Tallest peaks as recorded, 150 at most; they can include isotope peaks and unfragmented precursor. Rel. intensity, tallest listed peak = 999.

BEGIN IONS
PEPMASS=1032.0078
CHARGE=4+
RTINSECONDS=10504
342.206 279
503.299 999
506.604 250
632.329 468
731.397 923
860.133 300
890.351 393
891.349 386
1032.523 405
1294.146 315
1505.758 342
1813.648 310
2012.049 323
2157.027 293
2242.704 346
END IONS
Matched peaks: 503.299 is y4; 1505.758 is y12; 632.329 is b5; 731.397 is b6
Top hit: FIIEEVPGEFTQDDLAEDDVMLLDAWEQIFIWIGK
Probability correct: 0.60
Close rivals: none of these, probability 0.40
Precursor neutral mass: 4124.002 Da

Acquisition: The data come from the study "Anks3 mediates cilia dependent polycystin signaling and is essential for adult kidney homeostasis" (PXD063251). The sample originates from Mus musculus. The sample: strain: Pkd1 flox/flox; Pax8rtTA; TetOCre; material: primary kidney cell culture; extract: anti-Anks3 immunoprecipitate, 75 kDa gel band. Digestion protease: trypsin. Spectra were acquired on Q Exactive Plus.